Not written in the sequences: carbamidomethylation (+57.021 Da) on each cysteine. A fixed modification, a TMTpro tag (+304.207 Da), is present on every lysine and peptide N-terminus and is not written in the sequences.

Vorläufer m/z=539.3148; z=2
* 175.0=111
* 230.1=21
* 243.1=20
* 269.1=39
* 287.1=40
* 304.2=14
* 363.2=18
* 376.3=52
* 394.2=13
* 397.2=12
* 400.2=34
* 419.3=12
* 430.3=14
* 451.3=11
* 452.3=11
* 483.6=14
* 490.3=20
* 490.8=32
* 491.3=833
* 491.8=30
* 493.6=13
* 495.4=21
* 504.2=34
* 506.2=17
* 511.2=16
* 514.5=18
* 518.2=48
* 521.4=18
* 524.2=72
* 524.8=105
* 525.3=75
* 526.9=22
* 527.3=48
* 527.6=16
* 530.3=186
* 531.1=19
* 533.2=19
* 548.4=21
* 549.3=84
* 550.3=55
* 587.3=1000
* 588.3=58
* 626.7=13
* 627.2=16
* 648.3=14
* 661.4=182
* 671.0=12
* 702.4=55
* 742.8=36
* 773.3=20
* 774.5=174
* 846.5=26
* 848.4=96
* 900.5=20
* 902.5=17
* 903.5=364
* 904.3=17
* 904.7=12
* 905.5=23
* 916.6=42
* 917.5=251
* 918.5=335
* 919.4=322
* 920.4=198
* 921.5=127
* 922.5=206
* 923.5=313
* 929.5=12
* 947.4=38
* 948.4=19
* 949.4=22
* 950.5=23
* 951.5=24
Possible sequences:
#1 ADGLLER (50%)
#2 ADGILER (50%)
Neutral mass: 1076.615 Da
What each peak is under the best match: [(587.3, "y5"), (491.3, "b2"), (903.5, "b6"), (530.3, "y4 or b3-H2O"), (661.4, "b4"), (774.5, "b5"), (175.0, "y1"), (588.3, "y5 13C"), (702.4, "y6"), (376.3, "b1"), (287.1, "y2-NH3"), (400.2, "y3-NH3"), (548.4, "b3"), (904.3, "b6 13C")]

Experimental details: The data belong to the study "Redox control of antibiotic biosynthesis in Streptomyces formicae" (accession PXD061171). The sample analysed here came from Streptomyces formicae. Sample conditions: material: whole-cell biomass; medium: SFM agar; time: 5 days growth. Protease used: trypsin. MS instrument: Orbitrap Eclipse | fragmentation: CID. Fragments were measured at unit resolution, so match them within 0.5 m/z.